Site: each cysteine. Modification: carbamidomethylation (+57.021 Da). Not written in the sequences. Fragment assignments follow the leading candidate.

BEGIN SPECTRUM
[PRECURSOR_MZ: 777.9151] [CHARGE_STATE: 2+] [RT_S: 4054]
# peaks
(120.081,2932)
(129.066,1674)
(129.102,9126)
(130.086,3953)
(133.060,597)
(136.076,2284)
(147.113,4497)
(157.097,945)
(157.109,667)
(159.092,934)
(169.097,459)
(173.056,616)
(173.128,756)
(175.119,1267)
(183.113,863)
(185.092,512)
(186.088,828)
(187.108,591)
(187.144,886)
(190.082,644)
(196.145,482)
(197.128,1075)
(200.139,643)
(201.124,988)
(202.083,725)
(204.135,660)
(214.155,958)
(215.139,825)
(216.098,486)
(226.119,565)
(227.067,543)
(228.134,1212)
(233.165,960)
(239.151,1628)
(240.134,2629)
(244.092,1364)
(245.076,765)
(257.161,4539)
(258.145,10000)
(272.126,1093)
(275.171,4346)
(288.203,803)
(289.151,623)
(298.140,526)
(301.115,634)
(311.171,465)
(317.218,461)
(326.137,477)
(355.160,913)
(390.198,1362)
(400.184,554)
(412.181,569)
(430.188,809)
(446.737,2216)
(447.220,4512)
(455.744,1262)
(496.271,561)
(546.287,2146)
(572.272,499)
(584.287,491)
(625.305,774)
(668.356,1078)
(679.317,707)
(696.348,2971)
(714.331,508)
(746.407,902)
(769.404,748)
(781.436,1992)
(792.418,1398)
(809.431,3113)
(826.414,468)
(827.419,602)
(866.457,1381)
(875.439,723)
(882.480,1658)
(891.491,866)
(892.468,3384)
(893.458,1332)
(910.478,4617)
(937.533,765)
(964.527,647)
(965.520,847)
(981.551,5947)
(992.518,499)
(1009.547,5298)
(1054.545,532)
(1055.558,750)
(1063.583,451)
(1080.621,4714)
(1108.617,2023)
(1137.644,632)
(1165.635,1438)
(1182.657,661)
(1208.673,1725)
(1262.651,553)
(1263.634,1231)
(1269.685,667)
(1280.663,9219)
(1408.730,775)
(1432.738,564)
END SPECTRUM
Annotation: {"147.11": "y1 +K", "275.17": "y2 +Q", "390.20": "y3 +D", "447.22": "y4 +G", "546.29": "y5 +V", "746.41": "y7 +TV", "625.31": "b5", "696.35": "b6 +A", "809.43": "b7 +L", "910.48": "b8 +T", "455.74": "b8²⁺", "1009.55": "b9 +V", "1108.62": "b10 +V", "1165.64": "b11 +G", "1280.66": "b12 +D", "1408.73": "b13 +Q", "129.10": "y1-H2O", "130.09": "y1-NH3", "257.16": "y2-H2O", "258.15": "y2-NH3", "679.32": "b6-NH3", "892.47": "b8-H2O", "893.46": "b8-NH3", "446.74": "b8-H2O²⁺", "992.52": "b9-NH3", "496.27": "b9-H2O²⁺", "1262.65": "b12-H2O", "1263.63": "b12-NH3", "668.36": "a6", "781.44": "a7", "882.48": "a8", "981.55": "a9", "1080.62": "a10", "1137.64": "a11", "769.40": "precursor-NH3²⁺", "157.10": "int. VG", "173.06": "int. GD", "173.13": "int. TV-CO", "183.11": "int. TV-H2O", "187.14": "int. LT-CO", "197.13": "int. LT-H2O", "201.12": "int. TV", "215.14": "int. LT", "216.10": "int. DQ-CO", "244.09": "int. DQ", "272.13": "int. VGD", "301.12": "int. GDQ", "400.18": "int. VGDQ", "120.08": "imm(F)"}
Assignment: RFSFSALTVVGDQK
Confidence: secure, 99%
Modifications: none; Elemental formula: C70H111N19O21; Monoisotopic mass: 1553.8202 Da; Precursor mass error: -2.9 ppm; Intensity explained: 74%; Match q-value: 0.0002; From protein: Small ribosomal subunit protein uS5 (rpsE, Q73PL5); Organism: Treponema denticola

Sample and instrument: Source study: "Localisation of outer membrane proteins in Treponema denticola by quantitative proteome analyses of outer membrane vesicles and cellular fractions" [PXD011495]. Origin (species): Treponema denticola ATCC 35405. Digested with trypsin. Acquisition was done on Q Exactive.